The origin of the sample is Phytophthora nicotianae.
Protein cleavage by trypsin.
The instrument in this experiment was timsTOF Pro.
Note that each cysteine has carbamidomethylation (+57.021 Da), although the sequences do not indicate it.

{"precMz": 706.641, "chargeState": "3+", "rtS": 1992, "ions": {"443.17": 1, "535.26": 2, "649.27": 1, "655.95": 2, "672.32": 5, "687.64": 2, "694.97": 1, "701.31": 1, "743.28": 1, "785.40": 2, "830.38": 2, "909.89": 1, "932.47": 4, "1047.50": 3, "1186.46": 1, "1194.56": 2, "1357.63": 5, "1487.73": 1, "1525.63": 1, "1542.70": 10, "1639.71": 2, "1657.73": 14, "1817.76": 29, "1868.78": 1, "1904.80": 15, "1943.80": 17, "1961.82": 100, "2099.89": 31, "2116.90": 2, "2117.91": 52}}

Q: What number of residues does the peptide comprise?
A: The peptide is 18 residues long.

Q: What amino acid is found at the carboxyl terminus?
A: The residue is lysine (K).

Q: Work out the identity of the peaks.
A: y16+ = 1961.82; p+ = 2117.91; y14+ = 1817.76; y16-H2O+ = 1943.80; y15+ = 1904.80; y13+ = 1657.73; y12+ = 1542.70; y10+ = 1357.63; y5+ = 672.32; y7+ = 932.47; y8+ = 1047.50; y9+ = 1194.56; y4+ = 535.26; y13-H2O+ = 1639.71; y6+ = 785.40; y17+++ = 687.64; b8-H2O+ = 743.28; b5-H2O+ = 443.17; b11+ = 1186.46

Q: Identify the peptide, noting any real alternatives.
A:
* GVGSCDGQYFDFLHCIDK: firm